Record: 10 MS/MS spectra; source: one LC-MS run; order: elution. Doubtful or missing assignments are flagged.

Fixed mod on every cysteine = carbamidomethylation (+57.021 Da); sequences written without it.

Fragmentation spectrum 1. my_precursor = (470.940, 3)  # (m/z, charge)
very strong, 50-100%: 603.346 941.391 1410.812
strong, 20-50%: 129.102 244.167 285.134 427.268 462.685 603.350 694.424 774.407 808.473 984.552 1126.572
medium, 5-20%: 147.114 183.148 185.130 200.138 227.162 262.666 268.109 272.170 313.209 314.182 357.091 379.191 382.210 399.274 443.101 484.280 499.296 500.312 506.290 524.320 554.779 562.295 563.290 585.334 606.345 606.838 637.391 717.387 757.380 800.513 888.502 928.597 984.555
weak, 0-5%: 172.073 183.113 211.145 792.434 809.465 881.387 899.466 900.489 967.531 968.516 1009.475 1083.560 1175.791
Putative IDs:
* AKNIPLGNPGSSKK: 99%
Modifications: none
Peak identities: 147.114: y(1) +K; 506.290: y(5); 603.346: y(6) +P; 717.387: y(7) +N; 774.407: y(8) +G; 984.552: y(10) +PL; 606.345: y(12)++ +NI; 200.138: b(2) +AK; 314.182: b(3) +N; 427.268: b(4) +I; 524.320: b(5) +P; 262.666: b(5)++; 637.391: b(6) +L; 694.424: b(7) +G; 808.473: b(8) +N; 129.102: y(1)-H2O; 585.334: y(6)-H2O; 757.380: y(8)-NH3; 379.191: y(8)-NH3++; 967.531: y(10)-NH3; 183.113: b(2)-NH3; 888.502: b(9)-NH3; 399.274: a(4); 1410.812: parent; 382.210: PLGN internal

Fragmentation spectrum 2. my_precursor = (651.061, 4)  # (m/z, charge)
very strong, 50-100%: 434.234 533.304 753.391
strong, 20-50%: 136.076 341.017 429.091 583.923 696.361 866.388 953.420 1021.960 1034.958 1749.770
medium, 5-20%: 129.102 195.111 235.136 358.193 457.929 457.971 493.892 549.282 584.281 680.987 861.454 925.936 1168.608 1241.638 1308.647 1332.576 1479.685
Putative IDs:
* RTQTSSSLYKHDDDDVGYVSTAR: 90%
Modifications: none
Peak identities: 434.234: y(4); 533.304: y(5) +V; 696.361: y(6) +Y; 753.391: y(7) +G; 861.454: b(8); 1749.770: b(15); 583.923: b(15)+++; 953.420: b(17)++ +VG; 1034.958: b(18)++ +Y; 866.388: b(15)-H2O++; 136.076: immonium Y

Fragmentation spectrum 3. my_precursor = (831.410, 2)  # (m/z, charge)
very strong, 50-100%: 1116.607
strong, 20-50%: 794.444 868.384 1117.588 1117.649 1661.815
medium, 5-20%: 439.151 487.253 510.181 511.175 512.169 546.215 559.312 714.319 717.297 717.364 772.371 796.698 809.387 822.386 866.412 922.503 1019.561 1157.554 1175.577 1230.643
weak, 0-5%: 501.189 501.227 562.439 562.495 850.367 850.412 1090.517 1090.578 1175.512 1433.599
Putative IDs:
* ADGTSNPPQPPLPENK: 90%
Modifications: none
Peak identities: 487.253: y(4); 794.444: y(7) +PPL; 922.503: y(8) +Q; 1019.561: y(9) +P; 1116.607: y(10) +P; 1230.643: y(11) +N; 546.215: b(6); 868.384: b(9) +PPQ; 1175.577: b(12) +PPL; 850.367: b(9)-H2O; 1157.554: b(12)-H2O; 1661.815: parent

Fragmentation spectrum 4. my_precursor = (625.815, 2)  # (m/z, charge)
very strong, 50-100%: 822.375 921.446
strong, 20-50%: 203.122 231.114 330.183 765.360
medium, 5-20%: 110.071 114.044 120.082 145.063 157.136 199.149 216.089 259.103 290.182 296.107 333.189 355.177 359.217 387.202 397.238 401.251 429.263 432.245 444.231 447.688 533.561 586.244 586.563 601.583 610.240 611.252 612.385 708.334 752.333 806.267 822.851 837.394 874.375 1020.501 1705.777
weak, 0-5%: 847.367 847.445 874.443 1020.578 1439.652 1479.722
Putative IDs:
* VMVVGGPYDSAR: 99%
Modifications: none
Peak identities: 333.189: y(3) +SAR; 708.334: y(6) +PYD; 765.360: y(7) +G; 822.375: y(8) +G; 921.446: y(9) +V; 1020.501: y(10) +V; 231.114: b(2) +VM; 330.183: b(3) +V; 203.122: a(2)

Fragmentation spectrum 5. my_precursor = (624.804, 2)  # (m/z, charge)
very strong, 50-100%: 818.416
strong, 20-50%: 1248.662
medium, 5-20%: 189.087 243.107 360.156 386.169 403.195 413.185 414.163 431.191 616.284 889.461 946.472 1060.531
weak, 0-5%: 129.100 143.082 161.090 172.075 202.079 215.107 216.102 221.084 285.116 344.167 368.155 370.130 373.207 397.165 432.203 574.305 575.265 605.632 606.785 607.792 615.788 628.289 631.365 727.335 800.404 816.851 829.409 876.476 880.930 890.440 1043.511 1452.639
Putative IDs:
* TSNGAPFWSGPK: 90%
Modifications: none
Peak identities: 574.305: y(5); 818.416: y(7) +PF; 889.461: y(8) +A; 946.472: y(9) +G; 1060.531: y(10) +N; 189.087: b(2) +TS; 360.156: b(4) +NG; 431.191: b(5) +A; 800.404: y(7)-H2O; 1043.511: y(10)-NH3; 285.116: b(3)-H2O; 413.185: b(5)-H2O; 414.163: b(5)-NH3; 161.090: a(2); 403.195: a(5); 615.788: parent-H2O++; 616.284: parent-NH3++; 575.265: PFWSG internal

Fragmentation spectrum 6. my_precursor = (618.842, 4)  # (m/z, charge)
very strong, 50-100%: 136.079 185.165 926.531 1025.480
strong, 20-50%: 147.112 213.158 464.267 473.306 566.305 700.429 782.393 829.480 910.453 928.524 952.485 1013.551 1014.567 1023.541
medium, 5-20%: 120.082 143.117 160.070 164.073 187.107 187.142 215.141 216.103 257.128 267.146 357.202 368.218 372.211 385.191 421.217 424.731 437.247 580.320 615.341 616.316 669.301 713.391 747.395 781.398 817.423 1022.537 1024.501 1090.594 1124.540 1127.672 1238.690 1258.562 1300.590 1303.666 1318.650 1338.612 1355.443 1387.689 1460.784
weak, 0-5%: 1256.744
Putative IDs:
* TKAANQVYTIQQLSPEQVNIVK: 90%
Modifications: none
Peak identities: 147.112: y(1) +K; 473.306: y(4) +NIV; 700.429: y(6) +QV; 829.480: y(7) +E; 926.531: y(8) +P; 1013.551: y(9) +S; 713.391: b(7); 357.202: b(7)++; 1090.594: b(10) +YTI

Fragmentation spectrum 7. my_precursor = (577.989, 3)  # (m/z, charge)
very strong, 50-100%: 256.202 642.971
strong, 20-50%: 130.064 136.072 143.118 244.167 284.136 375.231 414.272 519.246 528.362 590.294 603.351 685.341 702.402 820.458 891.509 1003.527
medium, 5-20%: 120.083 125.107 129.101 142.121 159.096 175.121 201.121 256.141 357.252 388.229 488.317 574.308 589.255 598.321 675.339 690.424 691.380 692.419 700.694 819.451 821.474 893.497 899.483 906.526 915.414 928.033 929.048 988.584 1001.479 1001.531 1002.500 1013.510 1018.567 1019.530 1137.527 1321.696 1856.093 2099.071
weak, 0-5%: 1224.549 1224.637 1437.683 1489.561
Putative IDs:
* LSVLSDVQAEYLGLPK: 90%
Modifications: none
Peak identities: 244.167: y(2) +PK; 357.252: y(3) +L; 414.272: y(4) +G; 690.424: y(6) +YL; 819.451: y(7) +E; 1018.567: y(9) +QA; 201.121: b(2) +LS; 1001.531: y(9)-NH3

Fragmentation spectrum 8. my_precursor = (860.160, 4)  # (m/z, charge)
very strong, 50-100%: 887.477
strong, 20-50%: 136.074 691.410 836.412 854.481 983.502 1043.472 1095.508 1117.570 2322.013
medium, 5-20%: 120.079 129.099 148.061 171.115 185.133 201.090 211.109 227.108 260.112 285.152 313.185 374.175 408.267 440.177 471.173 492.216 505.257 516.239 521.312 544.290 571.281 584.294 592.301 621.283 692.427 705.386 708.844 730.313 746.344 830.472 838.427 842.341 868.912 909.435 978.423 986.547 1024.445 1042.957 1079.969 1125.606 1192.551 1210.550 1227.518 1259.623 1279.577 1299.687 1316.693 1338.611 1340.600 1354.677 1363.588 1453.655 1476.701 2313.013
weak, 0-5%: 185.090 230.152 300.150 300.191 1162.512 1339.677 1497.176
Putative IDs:
* (pyro)-QKEVFSWRDPTQEDPEEVEAAEYGLNFIK: 90%
Modifications: cyclisation to pyroglutamate on the N-terminus
Peak identities: 521.312: y(4); 691.410: y(6) +GL; 854.481: y(7) +Y; 983.502: y(8) +E; 1125.606: y(10) +AA; 185.090: b(3)++ +(pyro)-QKE; 978.423: b(16)++; 1042.957: b(17)++ +E; 2313.013: b(19) +VE; 1192.551: b(20)++ +A; 1476.701: y(25)-H2O++; 571.281: b(9)-H2O++; 1340.600: b(11)-NH3; 285.152: GLN internal; 471.173: EDPE internal; 120.079: immonium F; 136.074: immonium Y

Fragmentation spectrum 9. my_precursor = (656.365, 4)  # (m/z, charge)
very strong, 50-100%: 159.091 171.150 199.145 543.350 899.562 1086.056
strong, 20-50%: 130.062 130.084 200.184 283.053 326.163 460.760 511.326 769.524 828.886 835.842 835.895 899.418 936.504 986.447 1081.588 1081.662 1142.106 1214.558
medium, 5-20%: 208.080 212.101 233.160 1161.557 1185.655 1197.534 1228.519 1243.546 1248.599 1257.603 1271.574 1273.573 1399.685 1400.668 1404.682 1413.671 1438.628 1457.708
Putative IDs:
* VVAAIGEIDLDKGEWQELLPSLVK: 60%
* something else: 40%
Peak identities: 543.350: y(5); 769.524: y(7) +LL; 199.145: b(2) +VV; 511.326: b(6); 130.084: y(1)-NH3; 171.150: a(2); 159.091: immonium W

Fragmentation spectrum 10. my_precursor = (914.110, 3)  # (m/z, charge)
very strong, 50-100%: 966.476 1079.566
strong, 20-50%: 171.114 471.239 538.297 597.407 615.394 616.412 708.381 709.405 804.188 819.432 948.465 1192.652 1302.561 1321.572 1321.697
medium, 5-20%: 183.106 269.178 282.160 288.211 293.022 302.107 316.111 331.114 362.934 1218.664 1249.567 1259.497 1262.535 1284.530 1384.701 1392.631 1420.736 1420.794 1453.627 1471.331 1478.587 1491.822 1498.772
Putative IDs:
* SSIESANGSDTAEAVEILEEGLSYLR: 90%
Modifications: none
Peak identities: 538.297: y(4); 966.476: y(8); 1079.566: y(9) +L; 1192.652: y(10) +I; 1321.697: y(11) +E; 1420.794: y(12) +V; 1491.822: y(13) +A; 819.432: y(7)-H2O; 948.465: y(8)-H2O; 1302.561: b(14)-H2O; 171.114: AV internal; 316.111: EEG internal

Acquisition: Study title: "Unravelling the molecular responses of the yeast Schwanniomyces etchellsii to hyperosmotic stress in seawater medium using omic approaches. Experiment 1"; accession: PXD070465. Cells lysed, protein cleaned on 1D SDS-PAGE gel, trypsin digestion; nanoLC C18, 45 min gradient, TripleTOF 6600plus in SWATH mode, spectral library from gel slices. Sample conditions: organism: Schwanniomyces etchellsii; strain: CECT 11406; material: yeast cells. Protease used: trypsin. For these measurements the instrument was TripleTOF 6600+.